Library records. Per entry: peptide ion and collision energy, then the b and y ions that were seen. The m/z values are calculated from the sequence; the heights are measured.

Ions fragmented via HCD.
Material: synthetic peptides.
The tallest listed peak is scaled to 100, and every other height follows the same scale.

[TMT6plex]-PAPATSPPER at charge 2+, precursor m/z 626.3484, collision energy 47
-----
175.119  100 y1
304.162  4 y2
327.223  9 b1
398.260  97 b2
401.214  10 y3
495.313  5 b3
498.267  61 y4
566.350  31 b4
585.299  15 y5
667.398  24 b5
686.347  8 y6
754.430  21 b6
757.384  3 y7
854.437  33 y8
925.474  9 y9
1077.578  11 b9
-----

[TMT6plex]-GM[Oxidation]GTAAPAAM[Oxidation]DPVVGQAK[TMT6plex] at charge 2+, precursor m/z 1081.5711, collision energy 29
-----
287.192  2 b1
376.276  17 y1
434.227  3 b2
447.313  13 y2
491.249  2 b3
575.371  6 y3
592.296  7 b4
632.393  35 y4
663.333  14 b5
714.890  4 y12++
731.461  15 y5
734.370  43 b6
830.530  1 y6
902.460  5 b8
927.582  100 y7
973.497  6 b9
1042.609  12 y8
1120.533  3 b10
1189.645  4 y9
1235.560  26 b11
1260.682  4 y10
1331.719  2 y11
1428.772  27 y12
1431.681  3 b13
1499.809  6 y13
1530.749  5 b14
1570.846  4 y14
1715.829  1 b16
1728.915  1 y16
1786.867  2 b17
-----

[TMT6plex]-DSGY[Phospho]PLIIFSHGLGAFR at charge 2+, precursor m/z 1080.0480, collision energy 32
-----
175.119  39 y1
322.187  7 y2
345.197  100 b1
393.224  8 y3
432.229  30 b2
450.246  18 y4
489.251  23 b3
563.330  7 y5
620.352  38 y6
714.411  5 y13++
732.280  98 b4
757.410  23 y7
798.887  6 b12++
844.442  37 y8
855.429  8 b13++
883.939  6 b14++
907.953  7 y16++
919.458  5 b15++
942.417  22 b6
991.511  46 y9
992.992  9 b16++
1055.501  43 b7
1104.595  53 y10
1168.585  21 b8
1217.679  15 y11
1315.654  8 b9
1427.816  74 y13
1727.867  7 y15
1814.899  20 y16
1984.977  7 b16
-----

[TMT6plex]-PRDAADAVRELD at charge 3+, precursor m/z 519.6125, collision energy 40
-----
134.045  12 y1
242.166  11 b2++
247.129  6 y2
299.679  51 b3++
335.198  6 b4++
370.716  8 b5++
428.230  100 b6++
463.748  42 b7++
513.282  18 b8++
631.341  8 y5
702.378  66 y6
817.405  20 y7
855.452  6 b6
888.442  8 y8
926.489  7 b7
959.479  11 y9
1074.506  6 y10
-----

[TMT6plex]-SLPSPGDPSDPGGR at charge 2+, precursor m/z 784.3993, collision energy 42
-----
175.119  6 y1
317.202  32 b1
386.215  100 y4
430.286  15 b2
614.371  3 b4
685.326  8 y7
883.472  2 b7
-----

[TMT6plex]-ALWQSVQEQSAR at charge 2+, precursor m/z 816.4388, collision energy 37
-----
175.119  39 y1
246.156  9 y2
301.207  100 b1
333.188  8 y3
414.291  79 b2
461.247  33 y4
590.289  9 y5
600.371  38 b3
718.348  14 y6
728.429  33 b4
815.461  38 b5
817.416  13 y7
904.448  41 y8
914.530  24 b6
1032.507  40 y9
1042.588  17 b7
1171.631  15 b8
1218.586  56 y10
1299.689  4 b9
1331.670  40 y11
1386.721  4 b10
-----

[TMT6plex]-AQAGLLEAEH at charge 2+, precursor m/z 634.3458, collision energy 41
-----
156.077  100 y1
285.119  7 y2
301.207  14 b1
356.156  5 y3
429.266  20 b2
485.199  1 y4
500.303  13 b3
557.324  48 b4
670.409  53 b5
783.493  20 b6
912.535  17 b7
983.572  4 b8
1112.615  1 b9
-----

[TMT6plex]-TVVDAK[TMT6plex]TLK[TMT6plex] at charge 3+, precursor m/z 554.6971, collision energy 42
-----
331.218  54 b1
376.276  96 y1
430.286  45 b2
474.336  8 y4++
489.360  32 y2
509.855  100 y5++
529.355  21 b3
536.842  13 b6++
567.368  19 y6++
587.366  14 b7++
590.407  33 y3
616.903  23 y7++
643.908  8 b8++
644.382  99 b4
666.437  13 y8++
715.419  10 b5
1232.798  5 y7
-----

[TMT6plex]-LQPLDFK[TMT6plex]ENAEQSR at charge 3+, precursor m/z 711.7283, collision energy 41
-----
175.119  38 y1
262.151  8 y2
343.254  82 b1
390.210  28 y3
471.313  100 b2
519.252  8 y4
568.366  2 b3
590.289  13 y5
595.820  3 y8++
650.905  9 b7++
669.354  78 y9++
681.450  6 b4
704.332  25 y6
715.426  9 b8++
726.868  9 y10++
772.448  14 b9++
783.410  6 y11++
796.477  44 b5
807.966  7 b10++
831.936  53 y12++
833.375  14 y7
872.488  9 b11++
895.965  5 y13++
943.545  6 b6
1190.633  5 y8
1337.701  7 y9
1452.728  5 y10
1662.865  13 y12
-----

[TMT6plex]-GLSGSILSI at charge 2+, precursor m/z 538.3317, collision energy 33
-----
132.102  11 y1
219.134  48 y2
332.218  3 y3
400.276  3 b2
487.308  2 b3
544.329  4 b4
631.361  51 b5
744.445  100 b6
857.529  45 b7
944.561  6 b8
-----

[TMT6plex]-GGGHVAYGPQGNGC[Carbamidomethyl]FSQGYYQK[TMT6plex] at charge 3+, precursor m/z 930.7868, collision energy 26
-----
269.650  10 b4++
319.185  17 b5++
354.703  36 b6++
376.276  45 y1
401.235  3 b3
436.235  13 b7++
464.746  30 b8++
504.334  39 y2
508.274  4 y6++
513.272  5 b9++
538.294  34 b4
551.790  3 y7++
577.301  38 b10++
605.812  20 b11++
625.324  3 y8++
637.362  57 b5
662.833  44 b12++
667.398  63 y3
691.344  26 b13++
705.340  3 y9++
708.399  65 b6
733.850  2 y10++
771.359  46 b14++
790.872  5 y11++
819.383  9 y12++
830.461  26 y4
844.894  34 b15++
871.462  75 b7
887.482  100 y5
928.484  51 b8
931.938  55 y14++
952.439  39 b17++
960.449  58 y15++
980.950  23 b18++
1015.541  25 y6
1041.981  17 y16++
1062.481  15 b19++
1077.499  12 y17++
1102.573  45 y7
1127.033  3 y18++
1144.013  7 b20++
1153.595  14 b10
1208.042  7 b21++
1210.617  5 b11
1249.641  20 y8
1324.660  4 b12
1381.681  3 b13
1409.672  5 y9
1466.694  12 y10
1580.736  3 y11
1637.758  8 y12
-----

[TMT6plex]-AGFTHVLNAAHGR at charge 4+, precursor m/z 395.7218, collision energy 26
-----
120.081  10 imm F
175.119  11 y1
185.103  60 y3++
220.622  11 y4++
232.140  44 y2
256.140  7 y5++
301.207  3 b1
313.162  15 y6++
325.514  34 y9+++
359.197  6 y10+++
369.199  100 y3
369.704  32 y7++
372.206  79 b5++
419.238  23 y8++
421.740  50 b6++
440.236  22 y4
478.282  24 b7++
487.768  13 y9++
505.297  25 b3
511.274  12 y5
535.303  56 b8++
538.291  1 y10++
570.822  38 b9++
606.345  34 b4
625.316  16 y6
640.336  2 y12++
738.401  7 y7
743.404  4 b5
837.469  2 y8
842.472  1 b6
-----